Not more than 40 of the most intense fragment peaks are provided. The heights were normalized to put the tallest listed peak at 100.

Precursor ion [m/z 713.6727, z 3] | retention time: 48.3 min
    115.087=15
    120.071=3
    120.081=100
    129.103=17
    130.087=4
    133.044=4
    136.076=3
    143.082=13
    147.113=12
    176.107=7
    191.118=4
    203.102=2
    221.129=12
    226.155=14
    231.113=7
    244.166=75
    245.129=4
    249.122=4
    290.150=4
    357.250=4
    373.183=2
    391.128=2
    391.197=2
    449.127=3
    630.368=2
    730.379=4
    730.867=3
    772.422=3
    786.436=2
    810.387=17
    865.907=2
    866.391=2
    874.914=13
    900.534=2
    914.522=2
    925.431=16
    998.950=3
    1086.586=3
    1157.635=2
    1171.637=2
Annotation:
147.113 → y1 +K
244.166 → y2 +P
357.250 → y3 +L
630.368 → y5 +C[Carbamidomethyl]L
900.534 → y8 +KAA
1086.586 → y10 +AD
1157.635 → y11 +A
730.379 → y13²⁺ +C[Propionamide]Q
810.387 → y14²⁺ +C[Carbamidomethyl]
874.914 → y15²⁺ +E
925.431 → y16²⁺ +T
143.082 → b2 +AA
290.150 → b3 +F
391.197 → b4 +T
129.103 → y1-H2O
130.087 → y1-NH3
226.155 → y2-H2O
865.907 → y15-H2O²⁺
866.391 → y15-NH3²⁺
373.183 → b4-H2O
115.087 → a2
221.129 → internal FT-CO
231.113 → internal FT-H2O
249.122 → internal FT
391.128 → internal TEC[Carbamidomethyl]
120.081 → immonium F
133.044 → immonium C(cam)
Top hit: AAFTEC[Carbamidomethyl]C[Propionamide]QAADKAAC[Carbamidomethyl]LLPK - 0.70; alternatively something unlisted - 0.30
Neutral mass: 2137.996 Da

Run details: The sample under study is from Homo sapiens. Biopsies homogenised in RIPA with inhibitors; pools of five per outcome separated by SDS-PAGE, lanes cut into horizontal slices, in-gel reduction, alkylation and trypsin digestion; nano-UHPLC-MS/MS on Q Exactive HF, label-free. Sample details: run type: fraction series; material: kidney cortex biopsy, pooled; fraction: gel slice 11. Peptides were generated by digestion with trypsin. The instrument used was Q Exactive HF.